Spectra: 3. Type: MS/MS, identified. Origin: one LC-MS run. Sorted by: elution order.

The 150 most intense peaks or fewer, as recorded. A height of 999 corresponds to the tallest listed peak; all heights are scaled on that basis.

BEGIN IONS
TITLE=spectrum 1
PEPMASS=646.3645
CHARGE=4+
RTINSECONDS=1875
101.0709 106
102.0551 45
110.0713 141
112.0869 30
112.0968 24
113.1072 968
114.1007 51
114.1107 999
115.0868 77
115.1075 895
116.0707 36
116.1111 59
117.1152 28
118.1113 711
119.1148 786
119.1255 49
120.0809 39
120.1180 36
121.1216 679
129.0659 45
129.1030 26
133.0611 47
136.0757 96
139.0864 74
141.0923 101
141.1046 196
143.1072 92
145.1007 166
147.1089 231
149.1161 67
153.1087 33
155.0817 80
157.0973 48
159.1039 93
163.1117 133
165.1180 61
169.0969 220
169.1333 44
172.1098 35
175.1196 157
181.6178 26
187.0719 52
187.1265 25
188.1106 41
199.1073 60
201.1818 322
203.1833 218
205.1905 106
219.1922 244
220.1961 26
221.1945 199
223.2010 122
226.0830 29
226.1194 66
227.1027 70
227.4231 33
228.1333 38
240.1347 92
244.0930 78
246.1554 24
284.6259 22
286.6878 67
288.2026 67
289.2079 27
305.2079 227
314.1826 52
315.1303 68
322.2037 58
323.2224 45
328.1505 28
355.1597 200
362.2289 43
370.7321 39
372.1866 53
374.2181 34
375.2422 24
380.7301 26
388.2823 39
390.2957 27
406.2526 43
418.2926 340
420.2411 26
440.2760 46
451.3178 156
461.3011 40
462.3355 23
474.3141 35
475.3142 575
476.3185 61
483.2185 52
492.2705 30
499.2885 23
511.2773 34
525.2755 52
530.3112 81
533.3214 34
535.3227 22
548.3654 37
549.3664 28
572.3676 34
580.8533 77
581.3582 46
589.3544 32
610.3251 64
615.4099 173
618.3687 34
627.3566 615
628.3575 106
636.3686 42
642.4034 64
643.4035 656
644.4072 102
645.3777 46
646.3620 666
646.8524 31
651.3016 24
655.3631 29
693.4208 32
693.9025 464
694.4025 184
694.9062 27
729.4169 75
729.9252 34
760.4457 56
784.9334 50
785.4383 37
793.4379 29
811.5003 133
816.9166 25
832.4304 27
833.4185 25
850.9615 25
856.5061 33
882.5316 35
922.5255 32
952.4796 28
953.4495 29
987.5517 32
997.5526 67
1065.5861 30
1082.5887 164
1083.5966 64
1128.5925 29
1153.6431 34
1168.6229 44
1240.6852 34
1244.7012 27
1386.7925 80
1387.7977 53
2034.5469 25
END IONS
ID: [+304.2054]-LGPAPAADQAPETK[+304.2054]PGVQAR (very strong)
Elemental formula: C99[13C]14H188N32[15N]2O34
Precursor mass error: -5.7 ppm
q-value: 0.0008
Identified fragments: 175.1196 y(1); 246.1554 y(2); 374.2181 y(3); 530.3112 y(5); 627.3566 y(6); 314.1826 y(6) 2+; 580.8533 y(8) 2+; 1386.7925 y(10); 693.9025 y(10) 2+; 729.4169 y(11) 2+; 793.4379 y(12) 2+; 850.9615 y(13) 2+; 418.2926 b(1); 475.3142 b(2); 572.3676 b(3); 643.4035 b(4); 811.5003 b(6); 882.5316 b(7); 997.5526 b(8); 610.3251 y(6)-NH3; 636.3686 y(9)-H2O 2+; 784.9334 y(12)-NH3 2+; 390.2957 a(1); 615.4099 a(4); 646.3620 prec 4+; 226.1194 internal-GPA; 240.1347 internal-APA; 315.1303 internal-ADQ; 328.1505 internal-PET; 355.1597 internal-PAAD; 483.2185 internal-PAADQ; 760.4457 internal-PETK[+304.2054]; 101.0709 Imm-Q; 102.0551 Imm-E; 112.0869 Imm-R-NH3; 113.1072 reporter; 114.1107 reporter; 115.1075 reporter; 116.1111 reporter; 117.1152 reporter; 118.1113 reporter; 119.1148 reporter; 120.1180 reporter; 121.1216 reporter; 476.3185 b(2) M+1; 581.3582 y(8) 2+ M+1; 628.3575 y(6) M+1; 644.4072 b(4) M+1; 694.4025 y(10) 2+ M+1; 694.9062 y(10) 2+ M+2; 729.9252 y(11) 2+ M+1; 785.4383 y(12)-NH3 2+ M+1; 1387.7977 y(10) M+1

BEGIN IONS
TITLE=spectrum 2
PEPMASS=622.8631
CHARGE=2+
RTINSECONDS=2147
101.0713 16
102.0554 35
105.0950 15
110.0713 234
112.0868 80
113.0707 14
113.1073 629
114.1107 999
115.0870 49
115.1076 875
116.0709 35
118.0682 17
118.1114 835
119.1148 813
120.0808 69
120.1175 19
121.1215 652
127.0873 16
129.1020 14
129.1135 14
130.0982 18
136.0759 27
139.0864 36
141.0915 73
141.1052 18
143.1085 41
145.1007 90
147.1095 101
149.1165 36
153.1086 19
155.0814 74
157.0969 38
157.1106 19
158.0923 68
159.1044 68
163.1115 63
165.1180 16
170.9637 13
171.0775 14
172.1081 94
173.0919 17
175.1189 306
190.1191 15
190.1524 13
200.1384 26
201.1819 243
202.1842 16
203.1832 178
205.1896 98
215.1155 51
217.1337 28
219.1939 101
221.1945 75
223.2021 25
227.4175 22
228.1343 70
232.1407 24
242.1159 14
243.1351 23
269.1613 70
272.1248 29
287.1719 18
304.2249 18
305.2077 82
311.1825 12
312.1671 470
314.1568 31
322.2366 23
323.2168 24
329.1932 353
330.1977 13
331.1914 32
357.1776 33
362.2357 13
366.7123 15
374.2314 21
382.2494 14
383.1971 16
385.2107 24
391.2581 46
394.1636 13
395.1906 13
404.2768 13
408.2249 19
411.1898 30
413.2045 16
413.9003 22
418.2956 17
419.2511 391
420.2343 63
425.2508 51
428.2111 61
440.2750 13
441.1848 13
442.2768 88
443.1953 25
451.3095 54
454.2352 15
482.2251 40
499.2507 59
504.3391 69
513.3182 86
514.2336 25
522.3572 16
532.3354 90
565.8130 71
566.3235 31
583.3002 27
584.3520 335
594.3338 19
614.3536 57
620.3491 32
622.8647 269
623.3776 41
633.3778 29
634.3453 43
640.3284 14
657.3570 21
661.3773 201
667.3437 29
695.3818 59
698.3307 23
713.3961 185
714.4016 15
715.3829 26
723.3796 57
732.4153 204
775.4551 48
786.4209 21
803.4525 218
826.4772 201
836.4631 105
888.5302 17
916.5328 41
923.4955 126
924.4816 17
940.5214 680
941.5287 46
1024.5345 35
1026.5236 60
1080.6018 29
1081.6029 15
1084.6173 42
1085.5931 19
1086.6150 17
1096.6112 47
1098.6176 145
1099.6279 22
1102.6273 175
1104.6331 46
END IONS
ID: [+304.2054]-NLEAALPGR (very strong)
Elemental formula: C47[13C]7H93N16[15N]O16
Precursor mass error: -6.0 ppm
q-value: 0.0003
Protein: Mortality factor 4-like protein 2 (MORF4L2, A0A452FCM9)
Species: Capra hircus
Identified fragments: 175.1189 y(1); 232.1407 y(2); 329.1932 y(3); 442.2768 y(4); 513.3182 y(5); 584.3520 y(6); 713.3961 y(7); 826.4772 y(8); 419.2511 b(1); 532.3354 b(2); 661.3773 b(3); 732.4153 b(4); 803.4525 b(5); 916.5328 b(6); 158.0923 y(1)-NH3; 215.1155 y(2)-NH3; 311.1825 y(3)-H2O; 312.1671 y(3)-NH3; 425.2508 y(4)-NH3; 695.3818 y(7)-H2O; 715.3829 b(4)-NH3; 786.4209 b(5)-NH3; 391.2581 a(1); 504.3391 a(2); 633.3778 a(3); 775.4551 a(5); 614.3536 prec-NH3 2+; 622.8647 prec 2+; 127.0873 internal-PG-CO; 155.0814 internal-PG; 243.1351 internal-LE; 272.1248 internal-EAA; 385.2107 internal-LEAA; 102.0554 Imm-E; 112.0868 Imm-R-NH3; 129.1135 Imm-R; 113.1073 reporter; 114.1107 reporter; 115.1076 reporter; 118.1114 reporter; 119.1148 reporter; 120.1175 reporter; 121.1215 reporter; 330.1977 y(3) M+1; 714.4016 y(7) M+1

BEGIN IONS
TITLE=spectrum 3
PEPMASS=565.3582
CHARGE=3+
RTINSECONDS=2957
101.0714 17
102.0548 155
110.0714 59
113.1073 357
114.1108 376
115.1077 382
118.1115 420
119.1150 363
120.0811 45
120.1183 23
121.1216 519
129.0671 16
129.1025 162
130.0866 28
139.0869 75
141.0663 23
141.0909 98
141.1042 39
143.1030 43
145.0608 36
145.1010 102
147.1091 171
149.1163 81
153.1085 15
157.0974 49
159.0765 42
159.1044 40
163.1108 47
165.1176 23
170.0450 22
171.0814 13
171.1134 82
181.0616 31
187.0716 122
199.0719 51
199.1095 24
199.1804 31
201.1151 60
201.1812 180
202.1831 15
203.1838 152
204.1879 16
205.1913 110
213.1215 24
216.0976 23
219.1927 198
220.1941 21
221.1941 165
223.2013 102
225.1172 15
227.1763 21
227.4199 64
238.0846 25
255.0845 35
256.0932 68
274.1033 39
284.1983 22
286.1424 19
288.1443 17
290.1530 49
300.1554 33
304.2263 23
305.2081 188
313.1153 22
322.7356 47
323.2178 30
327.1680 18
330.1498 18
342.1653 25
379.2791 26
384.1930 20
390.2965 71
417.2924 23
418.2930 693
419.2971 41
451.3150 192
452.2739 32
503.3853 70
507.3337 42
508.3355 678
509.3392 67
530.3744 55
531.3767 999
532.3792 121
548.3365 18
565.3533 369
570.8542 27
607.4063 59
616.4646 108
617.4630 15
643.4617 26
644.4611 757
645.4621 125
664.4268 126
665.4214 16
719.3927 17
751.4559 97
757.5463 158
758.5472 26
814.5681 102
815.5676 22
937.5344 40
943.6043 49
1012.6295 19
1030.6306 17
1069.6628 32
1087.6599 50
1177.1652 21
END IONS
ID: [+304.2054]-ILIIGESGVGK[+304.2054] (very strong)
Elemental formula: C63[13C]14H136N18[15N]2O21
Precursor mass error: -4.2 ppm
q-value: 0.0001
Protein: Ras-related protein Rab-18 (RAB18, A0A8C2NWD6)
Species: Capra hircus
Identified fragments: 451.3150 y(1); 508.3355 y(2); 607.4063 y(3); 664.4268 y(4); 751.4559 y(5); 418.2930 b(1); 531.3767 b(2); 644.4611 b(3); 757.5463 b(4); 814.5681 b(5); 943.6043 b(6); 1030.6306 b(7); 1087.6599 b(8); 1012.6295 b(7)-H2O; 1069.6628 b(8)-H2O; 390.2965 a(1); 503.3853 a(2); 616.4646 a(3); 565.3533 prec 3+; 129.1025 internal-GV-CO; 145.0608 internal-SG; 157.0974 internal-GV; 159.0765 internal-GE-CO; 171.1134 internal-IG; 187.0716 internal-GE; 256.0932 internal-GES-H2O; 274.1033 internal-GES; 300.1554 internal-IGE; 102.0548 Imm-E; 305.2081 intact tag; 113.1073 reporter; 114.1108 reporter; 115.1077 reporter; 118.1115 reporter; 119.1150 reporter; 120.1183 reporter; 121.1216 reporter; 419.2971 b(1) M+1; 509.3392 y(2) M+1; 532.3792 b(2) M+1; 617.4630 a(3) M+1; 645.4621 b(3) M+1; 758.5472 b(4) M+1; 815.5676 b(5) M+1

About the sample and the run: Sample origin: Capra hircus. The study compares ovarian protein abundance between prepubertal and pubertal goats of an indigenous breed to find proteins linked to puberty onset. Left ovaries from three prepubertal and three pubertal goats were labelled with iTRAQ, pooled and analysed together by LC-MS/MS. The sample: strain: Anhui white goat; material: ovary; itraq mix: prepubertal and pubertal ovaries. The proteins were cleaved with trypsin. The spectra were recorded on Q Exactive HF.